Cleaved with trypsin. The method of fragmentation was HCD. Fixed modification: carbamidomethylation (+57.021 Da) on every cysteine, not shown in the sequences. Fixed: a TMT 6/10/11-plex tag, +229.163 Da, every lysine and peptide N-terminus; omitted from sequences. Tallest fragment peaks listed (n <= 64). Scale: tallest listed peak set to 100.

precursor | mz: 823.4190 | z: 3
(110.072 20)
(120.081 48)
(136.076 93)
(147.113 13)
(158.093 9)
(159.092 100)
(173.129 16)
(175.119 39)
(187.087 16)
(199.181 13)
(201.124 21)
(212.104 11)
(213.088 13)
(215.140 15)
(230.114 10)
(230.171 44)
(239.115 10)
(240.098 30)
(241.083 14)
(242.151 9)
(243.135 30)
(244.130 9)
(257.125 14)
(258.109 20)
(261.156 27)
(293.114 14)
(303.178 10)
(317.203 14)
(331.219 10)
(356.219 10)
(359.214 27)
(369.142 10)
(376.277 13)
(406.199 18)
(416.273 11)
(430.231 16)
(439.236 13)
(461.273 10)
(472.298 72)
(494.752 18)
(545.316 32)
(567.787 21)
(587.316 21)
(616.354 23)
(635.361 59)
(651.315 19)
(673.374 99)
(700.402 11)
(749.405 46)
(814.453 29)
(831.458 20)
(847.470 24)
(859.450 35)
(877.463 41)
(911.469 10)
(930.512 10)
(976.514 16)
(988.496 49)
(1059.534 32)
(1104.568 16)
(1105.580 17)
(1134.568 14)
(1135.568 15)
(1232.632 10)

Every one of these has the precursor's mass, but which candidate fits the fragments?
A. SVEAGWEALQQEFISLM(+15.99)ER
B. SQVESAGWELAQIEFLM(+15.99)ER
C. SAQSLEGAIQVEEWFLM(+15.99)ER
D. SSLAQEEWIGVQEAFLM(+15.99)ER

Answer: A (SVEAGWEALQQEFISLM(+15.99)ER). Ion types: b and y; matched: 11 for A, 3 for B, 2 for C and 2 for D.

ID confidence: 0.99
Fragment ions: 175.119 y1, 651.315 y5, 911.469 y7, 317.203 b1, 416.273 b2, 545.316 b3, 616.354 b4, 673.374 b5, 859.450 b6, 988.496 b7, 1059.534 b8, 158.093 y1-NH3, 587.316 y5-CH4SO, 700.402 y6-CH4SO, 847.470 y7-CH4SO, 976.514 y8-CH4SO, 1104.568 y9-CH4SO, 1232.632 y10-CH4SO, 831.458 a6, 240.098 internal EAG-H2O, 258.109 internal EAG, 120.081 immonium F, 159.092 immonium W, 230.171 cleaved tag, 1105.580 y9-CH4SO isotope